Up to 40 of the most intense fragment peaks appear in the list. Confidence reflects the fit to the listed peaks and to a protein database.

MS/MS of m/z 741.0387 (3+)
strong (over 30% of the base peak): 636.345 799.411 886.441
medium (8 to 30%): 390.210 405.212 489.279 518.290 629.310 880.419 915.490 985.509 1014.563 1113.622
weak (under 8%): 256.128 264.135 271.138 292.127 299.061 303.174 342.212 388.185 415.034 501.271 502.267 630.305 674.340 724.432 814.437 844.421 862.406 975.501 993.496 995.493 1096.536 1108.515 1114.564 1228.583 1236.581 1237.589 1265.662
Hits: {"QYLISSMGLDQVSYFVSQR": 0.99}
Formula: C99H153N25O31S
Matched intensity: 76%
Cleavages seen: 13 of 18
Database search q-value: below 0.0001
Organism: Myxococcus xanthus
Order not fixed by the main ion series: Q1-Y2, S5-G8, Q18-R19
Matched peaks: {"303.174": "y2", "390.210": "y3", "489.279": "y4", "636.345": "y5", "799.411": "y6", "886.441": "y7", "985.509": "y8", "1228.583": "y10", "292.127": "b2", "405.212": "b3", "518.290": "b4", "880.419": "b8", "993.496": "b9", "1108.515": "b10", "1236.581": "b11", "1096.536": "y9-NH3", "388.185": "b3-NH3", "501.271": "b4-NH3", "674.340": "b6-H2O", "862.406": "b8-H2O", "975.501": "b9-H2O", "264.135": "a2", "1237.589": "b11 isotope"}
Likely also present: GGGVVVVTYPFIFK/2 at m/z 741.92, with b4 271.138, y7 915.490, y8 1014.563, y9 1113.622

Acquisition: Sample from Myxococcus xanthus DK 1622. Sample conditions: strain: DK1622 background; material: cells. The protease here was trypsin. Fragmentation by HCD; spectra measured on Orbitrap Exploris 480.